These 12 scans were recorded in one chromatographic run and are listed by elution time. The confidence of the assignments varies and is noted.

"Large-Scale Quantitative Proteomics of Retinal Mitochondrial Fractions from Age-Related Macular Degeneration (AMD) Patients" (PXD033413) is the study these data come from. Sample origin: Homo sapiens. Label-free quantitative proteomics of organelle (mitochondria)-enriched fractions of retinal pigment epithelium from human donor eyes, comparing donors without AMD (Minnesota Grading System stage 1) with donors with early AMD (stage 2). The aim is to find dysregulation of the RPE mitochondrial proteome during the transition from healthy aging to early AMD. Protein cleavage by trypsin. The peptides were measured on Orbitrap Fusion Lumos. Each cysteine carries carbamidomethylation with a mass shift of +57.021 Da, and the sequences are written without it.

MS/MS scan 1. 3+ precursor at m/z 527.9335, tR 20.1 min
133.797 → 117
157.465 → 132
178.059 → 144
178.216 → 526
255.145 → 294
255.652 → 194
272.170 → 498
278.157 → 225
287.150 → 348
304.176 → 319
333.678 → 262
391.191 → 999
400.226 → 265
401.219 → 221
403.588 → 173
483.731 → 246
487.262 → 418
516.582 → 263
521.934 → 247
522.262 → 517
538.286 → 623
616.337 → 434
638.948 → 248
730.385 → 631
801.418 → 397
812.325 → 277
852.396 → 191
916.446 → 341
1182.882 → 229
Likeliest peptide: unidentified
Observed mass: 1580.779 Da

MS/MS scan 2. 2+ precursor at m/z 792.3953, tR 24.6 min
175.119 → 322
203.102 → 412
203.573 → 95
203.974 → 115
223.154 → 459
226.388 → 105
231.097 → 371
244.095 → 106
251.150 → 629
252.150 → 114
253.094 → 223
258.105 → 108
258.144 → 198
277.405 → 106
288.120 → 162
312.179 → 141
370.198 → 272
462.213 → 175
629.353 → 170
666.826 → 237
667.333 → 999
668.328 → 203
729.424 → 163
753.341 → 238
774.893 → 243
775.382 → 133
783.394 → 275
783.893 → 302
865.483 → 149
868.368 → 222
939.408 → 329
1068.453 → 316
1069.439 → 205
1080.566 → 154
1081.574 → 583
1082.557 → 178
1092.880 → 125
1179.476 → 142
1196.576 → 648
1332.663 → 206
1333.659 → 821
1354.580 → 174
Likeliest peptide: HLHDSQ[Deamidated]HVAVFHR (prob. 95%)
Mods: deamidation on Q6
Observed mass: 1582.776 Da
Labelled peaks: y1 (175.119), a2 (223.154), b2 (251.150), HD internal (253.094), y2 (312.179), b3-18 (370.198), y5 (629.353), y11(2+) (667.333), precursor-18(2+) (783.394), precursor-17(2+) (783.893), y7 (865.483), y9 (1081.574), y10 (1196.576), y11 (1333.659)

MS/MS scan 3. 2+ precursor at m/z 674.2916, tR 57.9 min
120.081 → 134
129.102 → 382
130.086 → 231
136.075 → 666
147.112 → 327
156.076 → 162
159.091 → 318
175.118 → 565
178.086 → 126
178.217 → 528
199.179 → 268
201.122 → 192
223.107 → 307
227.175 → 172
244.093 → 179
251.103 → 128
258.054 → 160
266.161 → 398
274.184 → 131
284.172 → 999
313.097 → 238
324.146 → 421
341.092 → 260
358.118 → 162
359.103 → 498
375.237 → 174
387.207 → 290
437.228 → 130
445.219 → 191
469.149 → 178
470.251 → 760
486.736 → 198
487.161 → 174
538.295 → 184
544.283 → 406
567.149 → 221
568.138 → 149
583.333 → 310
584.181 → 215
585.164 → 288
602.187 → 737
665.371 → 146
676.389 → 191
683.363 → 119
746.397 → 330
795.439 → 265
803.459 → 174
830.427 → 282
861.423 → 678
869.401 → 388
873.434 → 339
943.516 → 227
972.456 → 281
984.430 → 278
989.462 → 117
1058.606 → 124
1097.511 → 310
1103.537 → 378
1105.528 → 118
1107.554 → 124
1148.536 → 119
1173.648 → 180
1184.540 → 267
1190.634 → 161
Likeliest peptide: CN[Ammonia-loss]TQDYIWHK (prob. 60%); else CNTQ[Ammonia-loss]DYIWHK (prob. 15%)
Positional isomers that this scan does not fully resolve.
Observed mass: 1346.569 Da
Labelled peaks (top candidate): y1-18 (129.102), y1-17 (130.086), imm. Y (136.075), y1 (147.112), imm. W (159.091), QD internal (244.093), b2 (258.054), y2-18 (266.161), y2 (284.172), WH internal (324.146), b3-18 (341.092), b3 (359.103), IWH internal (437.228), b4-18 (469.149), y3 (470.251), y7-17(2+) (486.736), b4 (487.161), y4 (583.333), b5-18 (584.181), b5-17 (585.164), b5 (602.187), y5 (746.397), y6 (861.423), y7-17 (972.456)

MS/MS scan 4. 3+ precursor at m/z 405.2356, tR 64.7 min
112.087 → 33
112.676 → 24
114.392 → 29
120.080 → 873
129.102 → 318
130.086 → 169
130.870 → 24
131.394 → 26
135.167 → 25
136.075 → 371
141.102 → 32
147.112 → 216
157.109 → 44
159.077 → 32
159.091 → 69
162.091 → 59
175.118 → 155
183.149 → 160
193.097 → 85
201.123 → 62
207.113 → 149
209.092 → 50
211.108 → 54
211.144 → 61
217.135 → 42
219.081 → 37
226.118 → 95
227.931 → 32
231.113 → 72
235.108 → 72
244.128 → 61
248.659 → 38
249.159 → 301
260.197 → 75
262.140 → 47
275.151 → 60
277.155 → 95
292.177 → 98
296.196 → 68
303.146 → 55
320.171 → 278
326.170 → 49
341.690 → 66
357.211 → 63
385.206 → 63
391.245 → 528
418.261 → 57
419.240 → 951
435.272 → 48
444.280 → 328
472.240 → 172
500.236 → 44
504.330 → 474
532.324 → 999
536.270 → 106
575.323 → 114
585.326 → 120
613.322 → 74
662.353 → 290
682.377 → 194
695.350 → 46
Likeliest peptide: RYVLPLN[Ammonia-loss]IDK (prob. 75%)
Observed mass: 1212.685 Da
Labelled peaks: imm. R-17 (112.087), y1-18 (129.102), y1-17 (130.086), imm. Y (136.075), y1 (147.112), LP-28 internal (183.149), LN[Ammonia-loss] internal (211.108), LP internal (211.144), y2-18 (244.128), y2 (262.140), a2 (292.177), b2-17 (303.146), b2 (320.171), y6(2+) (341.690), y3-18 (357.211), a3 (391.245), b3 (419.240), y4 (472.240), a4 (504.330), b4 (532.324), PLN[Ammonia-loss]ID internal (536.270), y5 (585.326), y6 (682.377)

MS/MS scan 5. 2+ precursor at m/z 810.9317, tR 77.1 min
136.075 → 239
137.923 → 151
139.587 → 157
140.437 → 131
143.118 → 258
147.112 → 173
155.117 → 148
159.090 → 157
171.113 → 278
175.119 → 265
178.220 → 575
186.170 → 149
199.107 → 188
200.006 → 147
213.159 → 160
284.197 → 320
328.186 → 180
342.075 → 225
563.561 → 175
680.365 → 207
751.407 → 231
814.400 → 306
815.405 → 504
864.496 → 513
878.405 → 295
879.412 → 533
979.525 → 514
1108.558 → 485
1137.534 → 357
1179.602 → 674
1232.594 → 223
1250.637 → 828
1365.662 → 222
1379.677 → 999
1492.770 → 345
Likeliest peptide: KLEAAEDIAYQLSR[Methyl] (prob. 35%)
Observed mass: 1619.849 Da
Labelled peaks: imm. Y (136.075), y5 (680.365), y6 (751.407), y7 (864.496), y8 (979.525), y9 (1108.558), y10 (1179.602), b11 (1232.594), y11 (1250.637), y12 (1379.677), y13 (1492.770)

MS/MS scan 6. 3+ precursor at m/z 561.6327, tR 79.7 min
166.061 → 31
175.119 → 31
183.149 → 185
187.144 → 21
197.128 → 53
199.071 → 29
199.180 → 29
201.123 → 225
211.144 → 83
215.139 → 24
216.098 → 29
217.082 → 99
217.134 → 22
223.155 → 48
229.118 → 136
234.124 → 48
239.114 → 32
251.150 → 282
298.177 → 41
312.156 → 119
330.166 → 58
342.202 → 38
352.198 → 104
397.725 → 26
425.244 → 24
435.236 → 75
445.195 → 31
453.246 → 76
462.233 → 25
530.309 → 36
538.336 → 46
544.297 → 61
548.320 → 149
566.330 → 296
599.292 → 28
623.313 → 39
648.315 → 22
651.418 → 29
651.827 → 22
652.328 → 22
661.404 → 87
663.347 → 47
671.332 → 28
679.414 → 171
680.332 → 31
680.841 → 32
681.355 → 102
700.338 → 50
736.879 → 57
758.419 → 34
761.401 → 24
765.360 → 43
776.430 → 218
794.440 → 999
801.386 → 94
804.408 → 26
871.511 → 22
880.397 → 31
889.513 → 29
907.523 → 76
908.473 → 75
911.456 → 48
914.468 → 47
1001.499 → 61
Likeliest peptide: PLLGGPFSLTTHTGER (prob. 99%)
Mods: none
Observed mass: 1681.876 Da
Labelled peaks: y1 (175.119), a2 (183.149), b2 (211.144), y4 (462.233), y5 (599.292), y11(2+) (623.313), y12(2+) (651.827), y12(2+)+i (652.328), y13-18(2+) (671.332), y13(2+) (680.332), y6 (700.338), y14(2+) (736.879), y7 (801.386), y8 (914.468), y9 (1001.499)

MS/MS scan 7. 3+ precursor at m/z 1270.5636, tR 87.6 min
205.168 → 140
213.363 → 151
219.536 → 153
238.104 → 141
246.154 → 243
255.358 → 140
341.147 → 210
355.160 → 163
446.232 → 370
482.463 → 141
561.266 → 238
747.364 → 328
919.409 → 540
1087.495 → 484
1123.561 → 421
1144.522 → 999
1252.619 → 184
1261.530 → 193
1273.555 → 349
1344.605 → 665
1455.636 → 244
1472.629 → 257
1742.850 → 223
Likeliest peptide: VGDSVDAEGPAGDSVDAEGPLGDNIQAEGPAGDSVDAEGR[Methyl] (prob. 30%); else VGDSVDAEGPAGDSVDAEGPLGDNIQAEGPAGDSVDAE[Methyl]GR (prob. 10%)
Positional isomers that this scan does not fully resolve.
Observed mass: 3808.669 Da
Labelled peaks (top candidate): y2 (246.154), b4-18 (341.147), AEGP internal (355.160), y4 (446.232), y5 (561.266), y7 (747.364), y9 (919.409), y11 (1087.495), y12 (1144.522), y13 (1273.555), y14 (1344.605), y15-17 (1455.636)

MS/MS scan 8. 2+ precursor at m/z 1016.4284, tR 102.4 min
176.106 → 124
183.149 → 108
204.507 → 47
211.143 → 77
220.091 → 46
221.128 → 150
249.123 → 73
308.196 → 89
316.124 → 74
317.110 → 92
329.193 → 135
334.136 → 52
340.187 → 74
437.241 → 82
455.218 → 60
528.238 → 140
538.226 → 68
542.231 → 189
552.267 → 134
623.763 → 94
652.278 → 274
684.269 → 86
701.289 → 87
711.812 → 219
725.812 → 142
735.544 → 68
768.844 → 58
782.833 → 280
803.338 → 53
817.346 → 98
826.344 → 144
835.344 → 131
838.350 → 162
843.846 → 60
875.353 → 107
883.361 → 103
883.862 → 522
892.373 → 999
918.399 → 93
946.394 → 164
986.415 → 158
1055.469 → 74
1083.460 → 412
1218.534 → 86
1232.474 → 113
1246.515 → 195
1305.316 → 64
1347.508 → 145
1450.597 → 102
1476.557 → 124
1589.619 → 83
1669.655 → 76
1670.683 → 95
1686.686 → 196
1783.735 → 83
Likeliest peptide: FTPPLEDSCFHYGFNSN (prob. 99%)
Mods: only the fixed ones
Observed mass: 2030.842 Da
Labelled peaks: PL-28 internal (183.149), PL internal (211.143), y2 (220.091), a2 (221.128), b2 (249.123), PPL internal (308.196), y3-18 (316.124), y3-17 (317.110), y3 (334.136), PLE internal (340.187), PPLE internal (437.241), y5 (538.226), PPLED internal (552.267), y6-17 (684.269), y6 (701.289), y7 (838.350), y14(2+) (843.846), y15-18(2+) (883.361), y15-17(2+) (883.862), y15(2+) (892.373), y10 (1232.474), y11 (1347.508), y12 (1476.557), y13 (1589.619), y14-17 (1669.655), y14 (1686.686), y15 (1783.735)

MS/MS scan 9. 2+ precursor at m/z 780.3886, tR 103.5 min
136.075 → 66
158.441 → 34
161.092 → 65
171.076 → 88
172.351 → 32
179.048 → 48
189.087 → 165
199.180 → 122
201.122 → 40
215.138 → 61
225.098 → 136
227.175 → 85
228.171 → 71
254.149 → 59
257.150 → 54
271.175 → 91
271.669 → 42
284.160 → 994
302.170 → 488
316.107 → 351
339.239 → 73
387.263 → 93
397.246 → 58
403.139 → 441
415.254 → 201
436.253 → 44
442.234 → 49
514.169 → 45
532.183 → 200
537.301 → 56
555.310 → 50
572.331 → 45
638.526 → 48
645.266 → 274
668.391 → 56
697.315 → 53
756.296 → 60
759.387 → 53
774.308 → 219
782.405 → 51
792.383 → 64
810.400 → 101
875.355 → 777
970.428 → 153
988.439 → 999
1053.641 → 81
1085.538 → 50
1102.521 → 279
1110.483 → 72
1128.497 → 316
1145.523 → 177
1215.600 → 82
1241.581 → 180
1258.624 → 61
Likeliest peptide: TSLLR[Deamidated]LTELESHC (prob. 90%)
Mods: citrullination on R5
Observed mass: 1558.763 Da
Labelled peaks: a2 (161.092), b2-18 (171.076), y1 (179.048), b2 (189.087), LL-28 internal (199.180), SL internal (201.122), LT internal (215.138), SH internal (225.098), LL internal (227.175), LR[Deamidated] internal (271.175), b3-18 (284.160), b3 (302.170), y2 (316.107), a4 (387.263), b4-18 (397.246), y3 (403.139), b4 (415.254), y4-18 (514.169), y4 (532.183), b5-17 (555.310), y5 (645.266), b6-17 (668.391), y6-18 (756.296), y6 (774.308), y7 (875.355), y8-18 (970.428), y8 (988.439), y9-17 (1128.497), y9 (1145.523), y10-17 (1241.581)

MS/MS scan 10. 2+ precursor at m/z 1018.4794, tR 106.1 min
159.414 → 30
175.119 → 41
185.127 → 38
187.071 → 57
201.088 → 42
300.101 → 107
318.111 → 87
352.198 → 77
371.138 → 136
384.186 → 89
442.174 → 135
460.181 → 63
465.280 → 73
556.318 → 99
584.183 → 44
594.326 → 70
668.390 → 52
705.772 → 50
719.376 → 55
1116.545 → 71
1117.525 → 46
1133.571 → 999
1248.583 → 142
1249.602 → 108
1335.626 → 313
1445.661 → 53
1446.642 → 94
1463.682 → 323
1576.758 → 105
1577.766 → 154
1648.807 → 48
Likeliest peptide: EGMAALQSDPWQQELYR[Methyl] (prob. 60%); else EGMAALQSDPWQQE[Methyl]LYR (prob. 15%)
Positional isomers that this scan does not fully resolve.
Observed mass: 2034.944 Da
Labelled peaks (top candidate): AL internal (185.127), b2 (187.071), b3-18 (300.101), b3 (318.111), y2 (352.198), b4-18 (371.138), b5-18 (442.174), b5 (460.181), y3 (465.280), y4 (594.326), y8-17 (1116.545), y8 (1133.571), y9 (1248.583), y10 (1335.626), y11-18 (1445.661), y11-17 (1446.642), y11 (1463.682), y12 (1576.758), y12+i (1577.766)

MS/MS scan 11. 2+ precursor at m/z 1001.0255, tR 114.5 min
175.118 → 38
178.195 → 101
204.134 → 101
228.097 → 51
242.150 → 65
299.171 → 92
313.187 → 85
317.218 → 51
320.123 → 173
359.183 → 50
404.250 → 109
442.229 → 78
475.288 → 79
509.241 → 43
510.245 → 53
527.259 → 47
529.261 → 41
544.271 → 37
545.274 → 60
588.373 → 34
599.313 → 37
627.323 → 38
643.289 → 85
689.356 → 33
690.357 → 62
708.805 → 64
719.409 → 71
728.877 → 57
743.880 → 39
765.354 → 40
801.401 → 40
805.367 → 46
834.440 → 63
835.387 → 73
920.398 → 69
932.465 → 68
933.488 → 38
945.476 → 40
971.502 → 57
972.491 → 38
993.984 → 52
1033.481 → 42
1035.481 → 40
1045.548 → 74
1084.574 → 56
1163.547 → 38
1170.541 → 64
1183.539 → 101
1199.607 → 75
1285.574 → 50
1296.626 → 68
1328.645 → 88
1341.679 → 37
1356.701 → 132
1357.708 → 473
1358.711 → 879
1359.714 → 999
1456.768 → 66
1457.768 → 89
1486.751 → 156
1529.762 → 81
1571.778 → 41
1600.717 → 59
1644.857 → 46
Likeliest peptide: QLNSTVSSLHSRVDSLEK picked at isotope +1 (prob. 35%)
Observed mass: 2000.036 Da (M+1 peak)
Labelled peaks: b2 (242.150), y9-17(2+) (527.259), b5 (544.271), b5+i (545.274), y11-17(2+) (627.323), y6 (690.357), y13(2+) (728.877), y8 (933.488), y12 (1357.708), y12+i (1358.711), y12+2i (1359.714), y13 (1456.768), y13+i (1457.768), y15 (1644.857)

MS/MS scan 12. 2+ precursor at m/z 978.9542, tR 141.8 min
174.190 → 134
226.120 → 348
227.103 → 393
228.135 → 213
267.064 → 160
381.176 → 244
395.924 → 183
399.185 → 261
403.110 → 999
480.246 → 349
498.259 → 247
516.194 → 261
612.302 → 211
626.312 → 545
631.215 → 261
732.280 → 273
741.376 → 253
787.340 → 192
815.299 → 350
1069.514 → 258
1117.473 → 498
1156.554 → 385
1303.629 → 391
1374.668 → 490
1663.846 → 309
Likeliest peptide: CMQ[Ammonia-loss]LDTTGNLVPAETVQP (prob. 40%)
Observed mass: 1955.894 Da
Labelled peaks: y2-18 (226.120), y2-17 (227.103), NL internal (228.135), PAET internal (399.185), b3 (403.110), PAETV internal (498.259), b4 (516.194), y6-18 (626.312), b5 (631.215), b6 (732.280), y7 (741.376), b7-18 (815.299), b10 (1117.473)